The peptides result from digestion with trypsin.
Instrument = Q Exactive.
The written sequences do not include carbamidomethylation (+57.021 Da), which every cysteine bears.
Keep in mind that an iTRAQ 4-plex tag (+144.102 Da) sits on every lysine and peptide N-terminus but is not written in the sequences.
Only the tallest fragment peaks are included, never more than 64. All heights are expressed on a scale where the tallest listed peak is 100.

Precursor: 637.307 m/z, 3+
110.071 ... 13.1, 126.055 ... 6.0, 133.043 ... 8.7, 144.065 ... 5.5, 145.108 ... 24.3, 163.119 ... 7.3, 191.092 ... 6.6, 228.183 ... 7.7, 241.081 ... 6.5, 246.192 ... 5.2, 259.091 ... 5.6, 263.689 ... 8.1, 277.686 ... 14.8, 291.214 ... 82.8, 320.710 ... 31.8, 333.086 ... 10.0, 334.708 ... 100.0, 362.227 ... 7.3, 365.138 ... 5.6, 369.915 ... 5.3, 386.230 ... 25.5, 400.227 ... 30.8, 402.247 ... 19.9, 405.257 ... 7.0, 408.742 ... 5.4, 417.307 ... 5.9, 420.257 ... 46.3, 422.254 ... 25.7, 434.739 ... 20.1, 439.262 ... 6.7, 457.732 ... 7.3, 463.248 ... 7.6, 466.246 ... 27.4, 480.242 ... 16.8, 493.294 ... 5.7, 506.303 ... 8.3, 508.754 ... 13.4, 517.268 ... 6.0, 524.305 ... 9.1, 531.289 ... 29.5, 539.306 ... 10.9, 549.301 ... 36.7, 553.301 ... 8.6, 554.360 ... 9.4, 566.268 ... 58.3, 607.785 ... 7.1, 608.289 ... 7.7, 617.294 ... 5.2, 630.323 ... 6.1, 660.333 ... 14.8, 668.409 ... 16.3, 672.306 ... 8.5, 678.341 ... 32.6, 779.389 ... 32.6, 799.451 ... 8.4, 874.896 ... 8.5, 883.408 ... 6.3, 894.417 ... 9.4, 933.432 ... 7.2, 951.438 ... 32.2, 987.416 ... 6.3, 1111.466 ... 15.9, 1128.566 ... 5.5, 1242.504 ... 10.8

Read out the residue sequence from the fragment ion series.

From precursor m/z 637.307 and charge 3+, the neutral mass comes to 1908.899 Da.

y-ion series, C-terminus onward, starting at 19.018 (water plus a proton):
y1 291.214: +272.196 = K(+144.10)
y2 420.257: +129.043 = E
y3 549.301: +129.044 = E
y4 678.341: +129.040 = E
y5 779.389: +101.048 = T
y6 894.417: +115.028 = D
y7 951.438: +57.021 = G
y8 1111.466: +160.028 = C(+57.02)
y9 1242.504: +131.038 = M
Last y -> MH+ (whole peptide): 667.40 = a gap that this step does not resolve

b series, read from the N-terminus, beginning at a proton (1.007):
b1 417.307: +416.300 = K(+144.10) with the terminal +144.10
b2 554.360: +137.053 = H
b3 668.409: +114.049 = N
b4 799.451: +131.042 = M

The matched peptide is KHNMCGDTEEEK, calculated mass 1908.904 Da.

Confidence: confident
Explained peaks: 291.214 y1, 420.257 y2, 549.301 y3, 678.341 y4, 779.389 y5, 894.417 y6, 951.438 y7, 1111.466 y8, 1242.504 y9, 417.307 b1, 554.360 b2, 277.686 b2++, 668.409 b3, 334.708 b3++, 799.451 b4, 400.227 b4++, 480.242 b5++, 508.754 b6++, 566.268 b7++, 402.247 y2-H2O, 531.289 y3-H2O, 660.333 y4-H2O, 933.432 y7-H2O, 607.785 b8-H2O++, 672.306 b9-H2O++, 241.081 int(EE-H2O), 259.091 int(EE), 333.086 int(CGD), 110.071 Imm-H, 133.043 Imm-C(cam), 145.108 intact tag, 608.289 b8-H2O++ M+1